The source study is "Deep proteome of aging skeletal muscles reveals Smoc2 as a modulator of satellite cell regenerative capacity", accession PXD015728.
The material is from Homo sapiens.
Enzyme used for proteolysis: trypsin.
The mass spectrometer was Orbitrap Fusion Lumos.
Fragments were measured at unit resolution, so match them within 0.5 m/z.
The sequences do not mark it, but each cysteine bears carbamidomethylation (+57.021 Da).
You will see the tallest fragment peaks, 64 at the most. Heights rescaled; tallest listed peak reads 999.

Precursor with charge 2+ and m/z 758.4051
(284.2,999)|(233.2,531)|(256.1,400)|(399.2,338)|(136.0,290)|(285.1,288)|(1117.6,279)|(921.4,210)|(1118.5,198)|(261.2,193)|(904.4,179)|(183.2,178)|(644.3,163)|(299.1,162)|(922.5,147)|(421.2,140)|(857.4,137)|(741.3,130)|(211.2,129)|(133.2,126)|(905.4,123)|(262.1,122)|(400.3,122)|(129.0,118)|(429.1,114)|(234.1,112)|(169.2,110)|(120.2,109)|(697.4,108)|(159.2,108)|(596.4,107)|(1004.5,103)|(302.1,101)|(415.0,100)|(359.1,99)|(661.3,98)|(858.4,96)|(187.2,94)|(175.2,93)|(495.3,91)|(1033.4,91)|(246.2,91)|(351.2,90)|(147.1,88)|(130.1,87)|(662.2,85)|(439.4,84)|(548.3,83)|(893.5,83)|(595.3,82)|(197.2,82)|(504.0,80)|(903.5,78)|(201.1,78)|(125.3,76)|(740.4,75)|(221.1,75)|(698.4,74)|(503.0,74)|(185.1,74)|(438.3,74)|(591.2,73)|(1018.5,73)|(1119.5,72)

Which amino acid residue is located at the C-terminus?
That is proline (P).

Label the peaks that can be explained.
- y2 +WP, 302.1
- y3 +P, 399.2
- y5 +PV, 595.3
- y8 +GKL, 893.5
- y10++ +TT, 548.3
- b2 +FI, 261.2
- b3 +C, 421.2
- b8, 921.4
- b9 +P, 1018.5
- b10 +V, 1117.6
- y2-H2O, 284.2
- b8-H2O, 903.5
- b8-NH3, 904.4
- a2, 233.2
- Imm-W, 159.2
- y3 13C, 400.3
- b8-NH3 13C, 905.4
- b8 13C, 922.5
- b10 13C, 1118.5

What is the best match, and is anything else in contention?
FICTTGKLPVPWP (confident, 99%)